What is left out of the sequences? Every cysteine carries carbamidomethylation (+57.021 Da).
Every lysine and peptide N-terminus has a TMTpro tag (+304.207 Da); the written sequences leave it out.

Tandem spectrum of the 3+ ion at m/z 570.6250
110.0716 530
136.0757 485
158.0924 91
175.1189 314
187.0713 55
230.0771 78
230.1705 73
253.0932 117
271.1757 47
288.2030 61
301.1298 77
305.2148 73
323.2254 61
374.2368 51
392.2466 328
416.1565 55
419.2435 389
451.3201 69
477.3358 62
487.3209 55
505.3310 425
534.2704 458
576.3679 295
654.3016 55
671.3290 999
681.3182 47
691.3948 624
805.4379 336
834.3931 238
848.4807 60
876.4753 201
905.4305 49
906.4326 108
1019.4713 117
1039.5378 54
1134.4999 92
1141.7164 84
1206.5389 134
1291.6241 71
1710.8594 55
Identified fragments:
| m/z | ion |
|---|---|
| 110.0716 | H immonium |
| 136.0757 | Y immonium |
| 158.0924 | y1-NH3 |
| 175.1189 | y1 |
| 187.0713 | internal AD |
| 230.0771 | internal DN |
| 253.0932 | internal HD |
| 271.1757 | y2-NH3 |
| 288.2030 | y2 |
| 301.1298 | internal YH |
| 305.2148 | whole tag |
| 392.2466 | b1 |
| 416.1565 | internal YHD |
| 419.2435 | y3 |
| 477.3358 | a2 |
| 487.3209 | b2-H2O |
| 505.3310 | b2 |
| 534.2704 | y4 |
| 576.3679 | b3 |
| 654.3016 | y5-NH3 |
| 671.3290 | y5 |
| 691.3948 | b4 |
| 805.4379 | b5 |
| 834.3931 | y6 |
| 848.4807 | a6 |
| 876.4753 | b6 |
| 905.4305 | y7 |
| 1019.4713 | y8 |
| 1039.5378 | b7 |
| 1134.4999 | y9 |
| 1291.6241 | b9 |
Ranked matches: {"SIADNAYHDMLR": 0.99}
Precursor mass error: +0.2 ppm; Protein: Myosin heavy chain, cardiac muscle isoform isoform X3 (LOC103050634, A0A9F2QWV4); Organism: Python bivittatus; Neutral mass: 1708.853 Da; Peptide ends: one end was not made by the enzyme; Order taken from the database: none

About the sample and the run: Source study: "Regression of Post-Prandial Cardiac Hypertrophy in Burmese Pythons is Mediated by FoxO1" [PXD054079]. Source species: Python bivittatus. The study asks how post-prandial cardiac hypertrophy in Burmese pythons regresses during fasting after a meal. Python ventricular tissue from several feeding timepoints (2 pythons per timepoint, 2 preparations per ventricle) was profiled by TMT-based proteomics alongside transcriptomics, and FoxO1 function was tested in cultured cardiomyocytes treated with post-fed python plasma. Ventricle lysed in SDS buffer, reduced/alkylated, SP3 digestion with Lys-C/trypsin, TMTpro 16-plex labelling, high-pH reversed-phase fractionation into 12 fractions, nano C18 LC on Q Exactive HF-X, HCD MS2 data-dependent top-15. Sample details: material: heart ventricle tissue; mixed: pooled feeding timepoints (TMT multiplex). The peptides come from proteins digested with trypsin. MS used: Q Exactive HF-X. Fragment m/z values are singly charged equivalents where a charge could be assigned, and as recorded otherwise.